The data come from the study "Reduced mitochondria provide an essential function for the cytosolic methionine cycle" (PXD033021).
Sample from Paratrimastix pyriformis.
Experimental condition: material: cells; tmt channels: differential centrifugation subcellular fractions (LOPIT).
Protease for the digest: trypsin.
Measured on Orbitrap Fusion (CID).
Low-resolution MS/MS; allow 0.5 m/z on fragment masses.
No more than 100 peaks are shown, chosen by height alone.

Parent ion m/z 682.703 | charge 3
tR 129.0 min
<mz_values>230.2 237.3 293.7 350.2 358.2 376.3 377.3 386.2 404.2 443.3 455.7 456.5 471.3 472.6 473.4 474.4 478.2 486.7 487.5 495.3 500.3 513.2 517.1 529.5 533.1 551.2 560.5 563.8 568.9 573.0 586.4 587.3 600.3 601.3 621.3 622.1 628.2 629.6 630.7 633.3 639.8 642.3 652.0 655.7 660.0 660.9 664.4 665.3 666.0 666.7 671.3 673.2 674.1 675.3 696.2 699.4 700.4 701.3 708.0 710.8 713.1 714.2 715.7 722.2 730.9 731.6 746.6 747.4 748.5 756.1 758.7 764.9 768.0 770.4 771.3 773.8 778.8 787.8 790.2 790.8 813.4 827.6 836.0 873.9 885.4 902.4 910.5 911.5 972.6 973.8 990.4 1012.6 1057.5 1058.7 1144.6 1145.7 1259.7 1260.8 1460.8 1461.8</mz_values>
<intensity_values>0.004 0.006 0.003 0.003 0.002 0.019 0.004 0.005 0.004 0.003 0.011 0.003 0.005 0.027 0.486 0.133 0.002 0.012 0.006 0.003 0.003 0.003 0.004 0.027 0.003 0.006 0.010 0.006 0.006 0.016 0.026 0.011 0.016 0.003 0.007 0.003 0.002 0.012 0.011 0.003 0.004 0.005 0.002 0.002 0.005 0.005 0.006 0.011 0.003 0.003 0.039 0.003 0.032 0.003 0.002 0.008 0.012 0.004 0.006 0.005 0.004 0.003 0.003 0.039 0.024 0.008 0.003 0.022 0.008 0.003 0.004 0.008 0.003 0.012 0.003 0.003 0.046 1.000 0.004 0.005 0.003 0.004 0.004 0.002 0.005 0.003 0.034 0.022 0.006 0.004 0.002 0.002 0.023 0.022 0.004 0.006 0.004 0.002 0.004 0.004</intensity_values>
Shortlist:
1. [TMT6plex]-QIEFYFSDSNLPK[TMT6plex] - secure
Formula: C90[13C]8H146N18[15N]2O27
Intensity explained: 76%
Organism: Paratrimastix pyriformis
Measured neutral mass: 2045.087 Da
Order not fixed by the main ion series: Q1-F4, S7-S9, P12-K13
Peak assignments: 473.4 = y2, 474.4 = y2 isotope, 529.5 = b6++, 586.4 = y3, 587.3 = y3 isotope, 674.1 = b9++, 730.9 = b10++, 747.4 = b4, 748.5 = b4 isotope, 787.8 = b11++, 910.5 = b5, 911.5 = b5 isotope, 1057.5 = b6